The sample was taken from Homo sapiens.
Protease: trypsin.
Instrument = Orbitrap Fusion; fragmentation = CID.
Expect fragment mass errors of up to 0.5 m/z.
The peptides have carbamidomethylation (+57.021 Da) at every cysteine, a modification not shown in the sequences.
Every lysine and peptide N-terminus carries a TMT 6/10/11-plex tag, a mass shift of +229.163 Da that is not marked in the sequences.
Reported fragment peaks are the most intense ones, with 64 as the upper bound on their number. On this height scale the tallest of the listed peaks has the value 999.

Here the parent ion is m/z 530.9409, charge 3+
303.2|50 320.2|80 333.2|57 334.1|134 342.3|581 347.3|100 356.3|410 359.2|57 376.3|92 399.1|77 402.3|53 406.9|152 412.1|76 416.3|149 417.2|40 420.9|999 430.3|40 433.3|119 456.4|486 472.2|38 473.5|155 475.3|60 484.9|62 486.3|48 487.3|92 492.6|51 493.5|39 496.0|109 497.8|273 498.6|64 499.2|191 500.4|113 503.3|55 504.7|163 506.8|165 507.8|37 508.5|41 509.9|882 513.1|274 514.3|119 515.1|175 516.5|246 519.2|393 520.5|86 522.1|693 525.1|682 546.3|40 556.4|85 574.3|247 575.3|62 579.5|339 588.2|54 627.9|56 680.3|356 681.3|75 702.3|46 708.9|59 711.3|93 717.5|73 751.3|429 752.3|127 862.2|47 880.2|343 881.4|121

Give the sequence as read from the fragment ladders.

The 3+ precursor at m/z 530.9409 corresponds to a neutral mass of 1589.801 Da.

y ions, from the C-terminus, starting at water plus a proton (19.018):
y2 303.2: +284.2 = tentatively F + H, or H + M(+15.99), or Q + R, order unknown
y3 416.3: +113.1 = L/I
y4 579.5: +163.2 = Y
y5 680.3: +100.8 = T
y6 751.3: +71.0 = A
y7 880.2: +128.9 = E
Remaining mass between the last y ion and MH+: 710.6 = residues not identified by this step

b series, reading in from the N-terminus, initial value a proton (1.007):
b1 359.2: +358.2 = E with the terminal +229.16
b2 473.5: +114.3 = N
b3 574.3: +100.8 = T
b4 711.3: +137.0 = H

Partial sequence: ENTHEATYL[284.2]. Read L as L or I.

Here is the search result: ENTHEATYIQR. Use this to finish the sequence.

284.2 Da is QR, whose residues add up to 284.160.
Total: 1589.800 Da calculated, 1589.801 Da from the precursor.

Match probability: 0.99
Interpreted peaks:
b5++: 420.9
prec-H2O+++: 525.1
b6++: 456.4
y6: 751.3
b4++: 356.3
y5: 680.3
y7: 880.2
y4: 579.5
b7-H2O++: 497.8
b3: 574.3
b7++: 506.8
b2: 473.5
y3: 416.3
y6 isotope: 752.3
y7 isotope: 881.4
b4: 711.3
y6++: 376.3
b3-H2O: 556.4
y5 isotope: 681.3
b3 isotope: 575.3
b10++: 708.9
b1: 359.2
y2: 303.2
a3: 546.3
y3 isotope: 417.2